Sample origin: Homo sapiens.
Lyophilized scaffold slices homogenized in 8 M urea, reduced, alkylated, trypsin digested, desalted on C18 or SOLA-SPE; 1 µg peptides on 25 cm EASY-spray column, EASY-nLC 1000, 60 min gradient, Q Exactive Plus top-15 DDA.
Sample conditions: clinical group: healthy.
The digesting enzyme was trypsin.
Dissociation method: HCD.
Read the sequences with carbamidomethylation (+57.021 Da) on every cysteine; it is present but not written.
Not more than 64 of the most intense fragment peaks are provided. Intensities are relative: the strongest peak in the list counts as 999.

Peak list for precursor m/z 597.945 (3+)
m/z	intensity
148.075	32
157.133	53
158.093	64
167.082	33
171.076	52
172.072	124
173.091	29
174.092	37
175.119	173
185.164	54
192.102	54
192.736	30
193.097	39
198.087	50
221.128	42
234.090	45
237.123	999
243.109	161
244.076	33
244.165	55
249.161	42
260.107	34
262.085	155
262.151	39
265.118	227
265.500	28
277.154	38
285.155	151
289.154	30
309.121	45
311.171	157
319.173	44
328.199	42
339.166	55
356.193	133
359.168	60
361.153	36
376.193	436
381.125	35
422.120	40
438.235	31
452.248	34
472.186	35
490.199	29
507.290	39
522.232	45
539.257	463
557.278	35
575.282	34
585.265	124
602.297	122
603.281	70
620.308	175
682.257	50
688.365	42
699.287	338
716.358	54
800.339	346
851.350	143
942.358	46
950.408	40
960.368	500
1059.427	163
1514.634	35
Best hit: TYLGNALVCTCYGGSR (very high)
Mods: only the fixed ones; Theoretical neutral mass: 1790.8080 Da; Backbone bonds with an ion: 11 of 15; Protein: Fibronectin (FN1, P02751); Protein positions: 68-83; Residues the ladder does not order: T1-Y2, L3-A6
Peak annotations:
148.075	32	?
157.133	53	?
158.093	64	y1-17
167.082	33	?
171.076	52	?
172.072	124	internal GN
173.091	29	?
174.092	37	?
175.119	173	y1
185.164	54	?
192.102	54	?
192.736	30	?
193.097	39	?
198.087	50	?
221.128	42	?
234.090	45	internal CT-28
237.123	999	a2
243.109	161	internal GNA
244.076	33	internal CT-18
244.165	55	?
249.161	42	internal YL-28
260.107	34	internal VC
262.085	155	internal CT
262.151	39	y2
265.118	227	b2
265.500	28	?
277.154	38	internal YL
285.155	151	internal LGN
289.154	30	?
309.121	45	?
311.171	157	?
319.173	44	y3
328.199	42	?
339.166	55	?
356.193	133	internal LGNA
359.168	60	y4-17
361.153	36	internal VCT
376.193	436	y4
381.125	35	internal CYG
422.120	40	internal CTC
438.235	31	?
452.248	34	?
472.186	35	?
490.199	29	?
507.290	39	?
522.232	45	y5-17
539.257	463	y5
557.278	35	?
575.282	34	?
585.265	124	?
602.297	122	b6-18
603.281	70	b6-17
620.308	175	b6
682.257	50	y6-17
688.365	42	?
699.287	338	y6
716.358	54	b7-17
800.339	346	y7
851.350	143	?
942.358	46	y8-18
950.408	40	?
960.368	500	y8
1059.427	163	y9
1514.634	35	?